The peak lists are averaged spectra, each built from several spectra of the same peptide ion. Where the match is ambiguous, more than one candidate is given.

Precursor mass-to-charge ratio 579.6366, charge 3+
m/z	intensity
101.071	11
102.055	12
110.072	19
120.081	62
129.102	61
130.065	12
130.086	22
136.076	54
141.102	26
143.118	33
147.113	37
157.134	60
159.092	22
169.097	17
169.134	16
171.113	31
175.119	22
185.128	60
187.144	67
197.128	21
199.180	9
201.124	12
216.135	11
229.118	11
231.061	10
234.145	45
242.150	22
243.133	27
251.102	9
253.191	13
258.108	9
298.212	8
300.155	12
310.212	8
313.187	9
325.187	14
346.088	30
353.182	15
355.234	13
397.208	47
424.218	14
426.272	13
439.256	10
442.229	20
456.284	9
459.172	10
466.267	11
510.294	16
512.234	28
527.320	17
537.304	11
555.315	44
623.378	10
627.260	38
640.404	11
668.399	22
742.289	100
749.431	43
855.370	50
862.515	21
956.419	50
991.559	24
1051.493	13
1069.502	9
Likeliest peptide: LALEAGLLTLDDDYSK (0.99)
Modified residues: none | Formula: C77H125N17O28 | Monoisotopic mass: 1735.8880 Da | Source protein: D-serine dehydratase (dsdA, P00926) | Location: 133-148 | Residues the ladder does not order: L1-A2, E4-G6
Assigned peaks: y1 (147.113) | y2 (234.145) | y3 (397.208) | y4 (512.234) | y5 (627.260) | y6 (742.289) | y7 (855.370) | y8 (956.419) | y9 (1069.502) | b2 (185.128) | b3 (298.212) | b6 (555.315) | b7 (668.399) | y1-H2O (129.102) | y1-NH3 (130.086) | y2-H2O (216.135) | y9-H2O (1051.493) | b6-H2O (537.304) | a2 (157.134) | a6 (527.320) | a7 (640.404) | internal GL-CO (143.118) | internal GL (171.113) | internal LD-CO (201.124) | internal LD (229.118) | internal DD (231.061) | internal AGL (242.150) | internal LE (243.133) | internal YS (251.102) | internal EAG (258.108) | internal DDD (346.088) | internal AGLL (355.234) | internal LDDD (459.172) | immonium E (102.055) | immonium Y (136.076)

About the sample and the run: Taxonomy: Escherichia coli. Ion dissociation was performed by HCD.